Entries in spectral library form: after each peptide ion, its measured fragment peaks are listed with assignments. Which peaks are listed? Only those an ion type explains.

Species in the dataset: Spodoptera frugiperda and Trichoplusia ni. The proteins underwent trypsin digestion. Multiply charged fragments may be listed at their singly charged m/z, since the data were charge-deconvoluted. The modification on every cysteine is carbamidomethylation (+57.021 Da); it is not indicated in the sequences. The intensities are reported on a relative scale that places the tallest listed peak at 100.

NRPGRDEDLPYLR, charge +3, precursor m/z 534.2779
m_z = 175.120, int = 3, label = y1
m_z = 254.125, int = 1, label = b2-NH3
m_z = 548.321, int = 4, label = y4
m_z = 661.404, int = 4, label = y5
m_z = 696.355, int = 1, label = b6
m_z = 923.399, int = 2, label = b8-NH3
m_z = 940.424, int = 9, label = b8
m_z = 1053.513, int = 2, label = b9
m_z = 1313.625, int = 4, label = b11
m_z = 1330.678, int = 8, label = y11
m_z = 1398.722, int = 1, label = a12
m_z = 1426.708, int = 3, label = b12
m_z = 1600.822, int = 100, label = precursor
Est. probability: 99%

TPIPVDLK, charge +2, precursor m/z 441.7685
m_z = 129.103, int = 8, label = y1-H2O
m_z = 130.086, int = 3, label = y1-NH3
m_z = 147.113, int = 10, label = y1
m_z = 169.133, int = 4, label = int(PV-CO)
m_z = 171.113, int = 15, label = a2
m_z = 183.149, int = 34, label = int(PI-CO)
m_z = 197.128, int = 4, label = int(PV)
m_z = 199.108, int = 18, label = b2
m_z = 211.144, int = 12, label = int(PI)
m_z = 242.186, int = 3, label = y2-H2O
m_z = 260.197, int = 24, label = y2
m_z = 294.181, int = 3, label = b3-H2O
m_z = 312.156, int = 34, label = int(PVD)
m_z = 312.193, int = 8, label = b3
m_z = 375.224, int = 10, label = y3
m_z = 391.246, int = 3, label = y7 2+
m_z = 425.239, int = 12, label = int(IPVD)
m_z = 474.293, int = 3, label = y4
m_z = 522.294, int = 2, label = int(PIPVD)
m_z = 553.337, int = 2, label = y5-H2O
m_z = 571.346, int = 100, label = y5
m_z = 623.341, int = 3, label = b6
m_z = 684.430, int = 17, label = y6
m_z = 781.485, int = 6, label = y7
Est. probability: 99%

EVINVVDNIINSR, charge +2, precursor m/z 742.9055
m_z = 201.124, int = 23, label = a2
m_z = 211.106, int = 7, label = b2-H2O
m_z = 228.136, int = 19, label = int(IN)
m_z = 229.118, int = 26, label = b2
m_z = 324.190, int = 5, label = b3-H2O
m_z = 327.201, int = 8, label = int(VIN)
m_z = 376.195, int = 9, label = y3
m_z = 456.243, int = 6, label = b4
m_z = 489.278, int = 9, label = y4
m_z = 555.314, int = 8, label = b5
m_z = 716.406, int = 26, label = y6
m_z = 831.433, int = 48, label = y7
m_z = 930.502, int = 100, label = y8
m_z = 1029.568, int = 28, label = y9
m_z = 1126.589, int = 3, label = y10-NH3
m_z = 1143.610, int = 56, label = y10
m_z = 1256.688, int = 16, label = y11
Est. probability: 99%

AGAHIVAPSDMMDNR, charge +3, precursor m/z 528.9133
m_z = 175.119, int = 11, label = y1
m_z = 282.108, int = 10, label = int(PSD-H2O)
m_z = 289.162, int = 56, label = y2
m_z = 300.120, int = 11, label = int(PSD)
m_z = 337.162, int = 21, label = b4
m_z = 404.189, int = 34, label = y3
m_z = 422.253, int = 12, label = a5
m_z = 450.244, int = 34, label = b5
m_z = 535.230, int = 74, label = y4
m_z = 549.315, int = 43, label = b6
m_z = 592.360, int = 11, label = a7
m_z = 620.353, int = 100, label = b7
m_z = 666.271, int = 45, label = y5
m_z = 781.298, int = 44, label = y6
m_z = 850.314, int = 8, label = y7-H2O
m_z = 868.328, int = 46, label = y7
m_z = 919.464, int = 36, label = b10
m_z = 965.380, int = 13, label = y8
Est. probability: 99%

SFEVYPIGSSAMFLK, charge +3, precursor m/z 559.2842
m_z = 120.081, int = 14, label = Imm-F
m_z = 136.076, int = 17, label = Imm-Y
m_z = 147.113, int = 5, label = y1
m_z = 183.149, int = 10, label = int(PI-CO)
m_z = 201.124, int = 13, label = int(EV-CO)
m_z = 207.113, int = 39, label = a2
m_z = 211.143, int = 3, label = int(PI)
m_z = 229.119, int = 4, label = int(EV)
m_z = 235.107, int = 16, label = b2
m_z = 364.151, int = 22, label = b3
m_z = 376.188, int = 3, label = int(FEV)
m_z = 407.268, int = 4, label = y3
m_z = 463.222, int = 20, label = b4
m_z = 525.788, int = 4, label = y10 2+
m_z = 538.314, int = 5, label = y4
m_z = 598.290, int = 6, label = a5
m_z = 626.281, int = 17, label = b5
m_z = 696.371, int = 12, label = y6
m_z = 783.412, int = 5, label = y7
m_z = 822.417, int = 4, label = y8-H2O
m_z = 840.430, int = 100, label = y8
m_z = 953.512, int = 6, label = y9
m_z = 1050.577, int = 5, label = y10
Est. probability: 99%